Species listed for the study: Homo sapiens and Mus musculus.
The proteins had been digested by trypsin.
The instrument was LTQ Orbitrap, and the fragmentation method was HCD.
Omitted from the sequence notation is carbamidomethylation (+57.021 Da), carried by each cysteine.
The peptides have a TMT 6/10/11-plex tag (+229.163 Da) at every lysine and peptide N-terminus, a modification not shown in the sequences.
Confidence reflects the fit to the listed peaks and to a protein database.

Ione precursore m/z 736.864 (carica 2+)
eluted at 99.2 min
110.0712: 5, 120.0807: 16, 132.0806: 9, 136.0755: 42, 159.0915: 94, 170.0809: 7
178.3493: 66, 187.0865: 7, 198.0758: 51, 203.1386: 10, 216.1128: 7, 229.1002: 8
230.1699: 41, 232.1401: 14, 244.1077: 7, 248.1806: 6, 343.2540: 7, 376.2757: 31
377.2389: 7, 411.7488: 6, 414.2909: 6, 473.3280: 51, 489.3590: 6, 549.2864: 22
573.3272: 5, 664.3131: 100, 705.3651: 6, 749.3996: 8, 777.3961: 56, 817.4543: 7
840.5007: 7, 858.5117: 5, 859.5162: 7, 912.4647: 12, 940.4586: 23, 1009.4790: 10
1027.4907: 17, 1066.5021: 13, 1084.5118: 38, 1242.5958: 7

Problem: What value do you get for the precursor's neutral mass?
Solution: Applying (m/z − 1.00728) × 2 yields 1471.713 Da.

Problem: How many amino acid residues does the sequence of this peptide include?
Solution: Residues: 11.

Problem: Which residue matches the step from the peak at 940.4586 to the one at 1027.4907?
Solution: The two peaks differ by 87.0321; this matches serine (S), residue mass 87.0320.

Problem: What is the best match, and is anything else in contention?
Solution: FGDDLYSGWLA
Chance of being right: 99%
Runners-up: none in contention

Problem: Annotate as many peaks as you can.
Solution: immonium F (120.0807), immonium Y (136.0755), immonium W (159.0915), y2 (203.1386), internal GW-CO (216.1128), whole tag (230.1699), internal GW (244.1077), b1 (377.2389), b3 (549.2864), b4 (664.3131), a5 (749.3996), b5 (777.3961), a6 (912.4647), b6 (940.4586), b7-H2O (1009.4790), b7 (1027.4907), b8-H2O (1066.5021), b8 (1084.5118)

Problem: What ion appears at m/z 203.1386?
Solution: m/z 203.1386 = y2; the last 2 residues (LA), charge 1+.

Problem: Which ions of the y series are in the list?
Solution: y2.

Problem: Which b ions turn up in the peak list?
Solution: b1, b3, b4, b5, b6, b7 and b8.

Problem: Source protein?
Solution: Deoxyribonuclease-2-alpha (DNASE2, O00115, Homo sapiens), residues 234 to 244; the same sequence is also encoded elsewhere (other genes: 2).